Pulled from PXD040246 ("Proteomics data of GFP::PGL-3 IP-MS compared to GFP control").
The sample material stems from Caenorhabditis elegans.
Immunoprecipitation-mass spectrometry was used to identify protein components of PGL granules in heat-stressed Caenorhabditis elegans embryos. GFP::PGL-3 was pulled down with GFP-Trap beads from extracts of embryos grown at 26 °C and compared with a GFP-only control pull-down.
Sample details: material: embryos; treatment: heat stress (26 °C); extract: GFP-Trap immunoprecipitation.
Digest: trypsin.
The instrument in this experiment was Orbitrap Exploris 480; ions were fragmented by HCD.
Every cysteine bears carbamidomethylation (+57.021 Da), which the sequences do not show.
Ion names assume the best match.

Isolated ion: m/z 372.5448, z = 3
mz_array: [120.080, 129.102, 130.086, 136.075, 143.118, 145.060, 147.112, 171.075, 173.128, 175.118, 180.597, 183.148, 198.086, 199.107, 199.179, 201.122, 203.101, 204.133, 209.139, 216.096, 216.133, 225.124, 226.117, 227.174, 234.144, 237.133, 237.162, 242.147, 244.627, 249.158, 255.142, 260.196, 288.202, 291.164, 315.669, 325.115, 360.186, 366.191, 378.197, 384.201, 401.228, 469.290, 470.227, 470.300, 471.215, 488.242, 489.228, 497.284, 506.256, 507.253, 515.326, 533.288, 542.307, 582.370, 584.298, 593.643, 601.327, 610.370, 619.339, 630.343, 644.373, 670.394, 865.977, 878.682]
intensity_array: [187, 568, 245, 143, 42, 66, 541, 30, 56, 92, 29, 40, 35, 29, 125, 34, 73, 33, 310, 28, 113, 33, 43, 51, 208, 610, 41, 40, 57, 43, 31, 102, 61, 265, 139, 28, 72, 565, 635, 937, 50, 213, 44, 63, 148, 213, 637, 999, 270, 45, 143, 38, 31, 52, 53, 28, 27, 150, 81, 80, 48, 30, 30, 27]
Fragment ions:
* 497.284 = b4
* 384.201 = b3
* 489.228 = y5-NH3
* 378.197 = y4
* 237.133 = b2
* 129.102 = y1-H2O
* 366.191 = b3-H2O
* 147.112 = y1
* 209.139 = a2
* 506.256 = y5
* 291.164 = y3
* 130.086 = y1-NH3
* 488.242 = y5-H2O
* 469.290 = a4
* 234.144 = y2
* 120.080 = immonium F
* 610.370 = b5
* 199.179 = int. IL-CO
* 216.133 = y2-H2O
* 619.339 = y6
* 360.186 = y4-H2O
* 145.060 = int. SG
* 244.627 = y5-H2O^2+
* 582.370 = a5
* 227.174 = int. IL
* 242.147 = int. LQ
* 198.086 = int. QS-H2O
* 180.597 = y4-H2O^2+
* 216.096 = int. QS
* 601.327 = y6-H2O
Rank 1: HVFILQSGSK, 0.99
Modified residues: none
Intensity explained: 81%
Backbone bonds with an ion: 8 of 9
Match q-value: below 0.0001
Taxon: Caenorhabditis elegans
Observed mass: 1114.613 Da